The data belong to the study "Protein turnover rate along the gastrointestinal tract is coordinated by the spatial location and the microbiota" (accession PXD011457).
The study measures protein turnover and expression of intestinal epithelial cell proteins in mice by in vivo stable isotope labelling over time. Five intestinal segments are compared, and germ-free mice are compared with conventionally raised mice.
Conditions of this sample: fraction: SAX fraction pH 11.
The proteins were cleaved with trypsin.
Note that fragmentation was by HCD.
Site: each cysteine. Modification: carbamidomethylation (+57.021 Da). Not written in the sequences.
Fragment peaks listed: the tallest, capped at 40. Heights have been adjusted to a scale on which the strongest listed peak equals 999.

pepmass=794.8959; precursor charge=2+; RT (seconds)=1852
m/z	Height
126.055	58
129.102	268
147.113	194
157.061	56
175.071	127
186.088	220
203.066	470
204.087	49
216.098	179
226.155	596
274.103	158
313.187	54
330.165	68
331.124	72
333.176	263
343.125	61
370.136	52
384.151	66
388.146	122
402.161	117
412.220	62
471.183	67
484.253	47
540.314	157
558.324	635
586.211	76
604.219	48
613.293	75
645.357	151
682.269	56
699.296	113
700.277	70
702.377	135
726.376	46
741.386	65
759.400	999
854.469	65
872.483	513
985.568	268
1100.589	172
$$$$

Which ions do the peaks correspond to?
y1 (147.113) | y3 (333.176) | y5 (558.324) | y6 (645.357) | y7 (702.377) | y8 (759.400) | y9 (872.483) | y10 (985.568) | y11 (1100.589) | b2 (203.066) | b3 (274.103) | b4 (388.146) | b6 (604.219) | y1-H2O (129.102) | y5-H2O (540.314) | y8-H2O (741.386) | y9-H2O (854.469) | b4-H2O (370.136) | b5-H2O (471.183) | b6-H2O (586.211) | b7-H2O (699.296) | b7-NH3 (700.277) | a2 (175.071) | int(AN) (186.088) | int(NT) (216.098) | int(PK) (226.155) | int(SPK) (313.187) | int(TDL) (330.165) | int(NTD) (331.124) | int(DANT) (402.161) | int(PKGE) (412.220)

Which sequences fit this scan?
SDANTDLIGGSPKGEK
Assignment confidence: 99%

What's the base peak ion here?
m/z 759.400, ion y8, the last 8 residues (GGSPKGEK), charge 1+.

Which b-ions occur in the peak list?
b2, b3, b4 and b6.